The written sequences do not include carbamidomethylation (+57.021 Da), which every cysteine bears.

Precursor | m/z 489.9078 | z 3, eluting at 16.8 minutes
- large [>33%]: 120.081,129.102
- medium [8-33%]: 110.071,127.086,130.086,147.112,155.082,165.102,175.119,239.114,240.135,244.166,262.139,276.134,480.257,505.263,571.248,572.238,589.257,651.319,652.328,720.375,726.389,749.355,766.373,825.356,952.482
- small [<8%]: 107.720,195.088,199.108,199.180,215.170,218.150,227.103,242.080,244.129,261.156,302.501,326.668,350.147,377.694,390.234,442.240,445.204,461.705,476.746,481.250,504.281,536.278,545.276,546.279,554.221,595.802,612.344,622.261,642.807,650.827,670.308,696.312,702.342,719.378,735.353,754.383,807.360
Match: KSNDGSLNFDKDK
Reliability: firm, 99%
Runners-up: none
Molecular formula: C61H98N18O24
Mass error: +1.0 ppm
Backbone bonds with an ion: 9 of 12
Protein: Dipeptidyl peptidase 3 (100117644, A0A7M7H393)
Residues: 514-526
Precursor neutral mass: 1466.702 Da
What each peak is: 147.112 -> y1, 262.139 -> y2, 390.234 -> y3, 505.263 -> y4, 652.328 -> y5, 326.668 -> y5^2, 766.373 -> y6, 670.308 -> y12^2, 445.204 -> b4, 589.257 -> b6, 702.342 -> b7, 129.102 -> y1-H2O, 130.086 -> y1-NH3, 244.129 -> y2-H2O, 199.108 -> b2-NH3, 571.248 -> b6-H2O, 120.081 -> imm(F)
Looks chimeric with: FQTHPENGLSHAK/3 at m/z 489.24, with 218.150 -> y2, 276.134 -> b2, 442.240 -> y4, 612.344 -> y6, 726.389 -> y7, 952.482 -> y9

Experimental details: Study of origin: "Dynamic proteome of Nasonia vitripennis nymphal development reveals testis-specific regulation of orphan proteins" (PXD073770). The sample derives from Nasonia vitripennis. Protein digestion was performed with trypsin. Data acquired on Q Exactive HF.